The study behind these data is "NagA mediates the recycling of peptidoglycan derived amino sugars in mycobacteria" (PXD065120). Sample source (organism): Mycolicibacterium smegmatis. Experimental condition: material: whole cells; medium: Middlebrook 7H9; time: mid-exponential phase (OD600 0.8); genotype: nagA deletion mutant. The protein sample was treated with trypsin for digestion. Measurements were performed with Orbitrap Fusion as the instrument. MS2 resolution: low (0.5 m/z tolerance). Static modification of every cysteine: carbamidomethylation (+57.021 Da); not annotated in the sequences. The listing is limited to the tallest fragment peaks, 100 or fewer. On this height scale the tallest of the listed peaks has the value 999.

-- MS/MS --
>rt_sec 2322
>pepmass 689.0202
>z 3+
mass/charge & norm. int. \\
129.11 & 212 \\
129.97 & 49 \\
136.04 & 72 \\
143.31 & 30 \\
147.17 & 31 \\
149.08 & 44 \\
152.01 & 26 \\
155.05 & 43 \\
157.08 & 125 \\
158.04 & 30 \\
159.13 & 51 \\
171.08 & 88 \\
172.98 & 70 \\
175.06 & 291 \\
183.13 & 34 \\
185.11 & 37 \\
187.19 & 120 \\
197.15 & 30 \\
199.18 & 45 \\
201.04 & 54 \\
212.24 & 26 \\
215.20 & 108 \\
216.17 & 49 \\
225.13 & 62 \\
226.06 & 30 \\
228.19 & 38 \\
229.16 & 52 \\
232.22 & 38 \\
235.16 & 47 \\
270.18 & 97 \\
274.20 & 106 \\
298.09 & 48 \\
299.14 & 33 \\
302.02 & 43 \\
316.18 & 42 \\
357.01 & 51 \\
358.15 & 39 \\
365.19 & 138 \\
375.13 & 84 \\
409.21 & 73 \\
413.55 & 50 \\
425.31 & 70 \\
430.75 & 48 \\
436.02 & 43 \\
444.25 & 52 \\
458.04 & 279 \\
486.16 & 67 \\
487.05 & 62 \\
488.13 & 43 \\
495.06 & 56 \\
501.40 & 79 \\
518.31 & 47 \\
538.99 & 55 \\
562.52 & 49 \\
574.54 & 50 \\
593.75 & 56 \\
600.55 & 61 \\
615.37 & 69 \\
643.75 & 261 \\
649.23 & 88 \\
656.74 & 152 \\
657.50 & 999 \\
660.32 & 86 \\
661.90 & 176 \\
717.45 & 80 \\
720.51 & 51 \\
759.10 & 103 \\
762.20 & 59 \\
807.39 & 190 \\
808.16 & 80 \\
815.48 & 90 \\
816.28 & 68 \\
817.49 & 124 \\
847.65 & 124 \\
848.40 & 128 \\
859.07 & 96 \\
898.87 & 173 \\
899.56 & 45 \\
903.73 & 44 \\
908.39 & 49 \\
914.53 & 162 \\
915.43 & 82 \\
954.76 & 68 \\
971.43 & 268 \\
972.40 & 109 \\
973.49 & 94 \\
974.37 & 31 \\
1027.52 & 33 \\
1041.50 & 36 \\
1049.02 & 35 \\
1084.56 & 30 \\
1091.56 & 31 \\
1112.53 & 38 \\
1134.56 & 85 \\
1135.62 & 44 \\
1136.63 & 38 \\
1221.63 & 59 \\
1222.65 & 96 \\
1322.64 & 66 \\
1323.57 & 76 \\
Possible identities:
1. GVLTGDTVTSYGPPASHHLR, very strong, 99%
Monoisotopic mass: 2064.0389 Da
Explained intensity: 29%
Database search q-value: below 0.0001
Neutral mass: 2064.039 Da
Order not fixed by the main ion series: G1-V2, G5-V8, S16-H17, H18-L19
Matched peaks: 129.11 (a2), 136.04 (Imm-Y), 157.08 (b2), 175.06 (y1), 270.18 (b3), 425.31 (y3), 649.23 (y5), 661.90 (y12^2), 720.51 (y6), 817.49 (y7), 848.40 (y16^2), 898.87 (y17^2), 914.53 (y8), 915.43 (y8 iso1), 971.43 (y9), 972.40 (y9 iso1), 1134.56 (y10), 1135.62 (y10 iso1), 1221.63 (y11), 1322.64 (y12)